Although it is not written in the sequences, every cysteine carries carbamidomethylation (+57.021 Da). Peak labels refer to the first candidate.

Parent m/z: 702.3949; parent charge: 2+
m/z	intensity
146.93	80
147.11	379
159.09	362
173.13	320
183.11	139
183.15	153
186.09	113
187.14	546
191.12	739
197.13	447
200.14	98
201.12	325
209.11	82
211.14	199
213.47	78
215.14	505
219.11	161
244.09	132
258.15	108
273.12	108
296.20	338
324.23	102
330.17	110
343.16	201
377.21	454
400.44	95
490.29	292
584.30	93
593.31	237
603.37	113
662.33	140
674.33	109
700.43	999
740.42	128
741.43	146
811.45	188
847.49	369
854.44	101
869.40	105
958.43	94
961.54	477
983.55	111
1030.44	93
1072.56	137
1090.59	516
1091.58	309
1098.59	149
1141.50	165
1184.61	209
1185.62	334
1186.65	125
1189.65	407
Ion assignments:
ion	m/z
y1 +K	147.11
y3 +TE	377.21
y4 +I	490.29
y5 +I	603.37
y6 +P	700.43
y7 +F	847.49
y8 +N	961.54
y9 +E	1090.59
y10 +V	1189.65
b2 +LT	215.14
y2-H2O	258.15
y9-H2O	1072.56
b2-H2O	197.13
b3-H2O	296.20
a2	187.14
int TV-CO	173.13
int TV-H2O	183.11
int PI-CO	183.15
int TV	201.12
int PI	211.14
int EN	244.09
int PII	324.23
int TVE	330.17
int VEN	343.16
Best hit: LTVENFPIITEK (very high)
Elemental formula: C65H106N14O20
Monoisotopic mass: 1402.7708 Da
Precursor mass error: +3.2 ppm
Precursor neutral mass: 1402.775 Da

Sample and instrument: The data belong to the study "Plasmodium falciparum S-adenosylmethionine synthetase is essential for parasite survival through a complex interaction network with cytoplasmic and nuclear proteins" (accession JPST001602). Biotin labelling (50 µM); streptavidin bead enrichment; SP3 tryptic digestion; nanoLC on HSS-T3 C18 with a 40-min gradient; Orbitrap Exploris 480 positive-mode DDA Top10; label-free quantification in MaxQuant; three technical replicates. Experimental condition: organism: Plasmodium falciparum; strain: NF54; extract: streptavidin pull-down of biotinylated proteins; method: nanoLC-MS/MS Orbitrap Exploris 480 DDA positive mode. Protein digestion was performed with trypsin. Fragmentation: HCD.